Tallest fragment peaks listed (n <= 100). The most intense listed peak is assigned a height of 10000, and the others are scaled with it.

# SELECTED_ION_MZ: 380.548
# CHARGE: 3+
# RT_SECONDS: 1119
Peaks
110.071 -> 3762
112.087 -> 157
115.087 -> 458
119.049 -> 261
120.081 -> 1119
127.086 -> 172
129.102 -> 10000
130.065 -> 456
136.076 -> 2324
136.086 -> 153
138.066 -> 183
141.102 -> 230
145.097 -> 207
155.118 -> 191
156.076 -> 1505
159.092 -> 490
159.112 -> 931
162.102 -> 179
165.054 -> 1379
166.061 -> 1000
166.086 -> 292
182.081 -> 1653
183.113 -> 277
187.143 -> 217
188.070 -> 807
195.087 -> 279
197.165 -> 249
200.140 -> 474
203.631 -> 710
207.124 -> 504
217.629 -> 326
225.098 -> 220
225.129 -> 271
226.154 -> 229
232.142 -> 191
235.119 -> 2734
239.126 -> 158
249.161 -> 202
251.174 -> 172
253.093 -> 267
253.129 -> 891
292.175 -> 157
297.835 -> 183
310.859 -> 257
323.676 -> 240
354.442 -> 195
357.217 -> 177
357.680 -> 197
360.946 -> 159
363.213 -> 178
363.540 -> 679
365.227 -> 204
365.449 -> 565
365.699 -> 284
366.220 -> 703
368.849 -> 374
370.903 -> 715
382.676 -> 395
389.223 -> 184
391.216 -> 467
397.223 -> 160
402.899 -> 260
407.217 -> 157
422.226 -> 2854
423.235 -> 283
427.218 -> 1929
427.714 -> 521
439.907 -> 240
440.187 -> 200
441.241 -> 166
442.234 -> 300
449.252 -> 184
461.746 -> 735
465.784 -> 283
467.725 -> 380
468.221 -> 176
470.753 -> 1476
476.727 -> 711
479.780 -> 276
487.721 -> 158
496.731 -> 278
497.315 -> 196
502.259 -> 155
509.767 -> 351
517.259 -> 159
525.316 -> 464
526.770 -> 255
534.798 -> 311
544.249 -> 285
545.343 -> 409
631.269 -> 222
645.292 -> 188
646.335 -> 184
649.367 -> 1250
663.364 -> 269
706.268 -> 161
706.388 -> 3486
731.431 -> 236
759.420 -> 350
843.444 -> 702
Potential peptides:
  AKPHGPRTLY (prob. 0.99)
PTMs: none
Molecular formula: C52H82N16O13
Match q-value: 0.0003
Protein: GPI-anchor transamidase component GPAA1 (GPAA1, O43292)
Protein positions: 535-544
Protein's organism: Homo sapiens
Neutral mass: 1138.622 Da
Peak annotations: 110.071: imm(H); 112.087: imm(R-NH3); 136.076: imm(Y); 182.081: y1; 183.113: b2-NH3; 200.140: b2; 217.629: b4^2; 363.213: internal KPH; 422.226: y7^2; 423.235: b8^2; 461.746: y8-H2O^2; 470.753: y8^2; 479.780: b9^2; 534.798: y9^2; 649.367: y5; 706.388: y6; 843.444: y7

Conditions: Material from Homo sapiens was analysed. Sample conditions: material: prefrontal cortex, sarkosyl-insoluble filament extract; clinical group: FTLD-TDP type C; extract: sarkosyl-insoluble, chymotrypsin digest; fraction: 4. Proteolysis was carried out with chymotrypsin. Fragment spectra were generated by HCD and measured on Q Exactive Plus.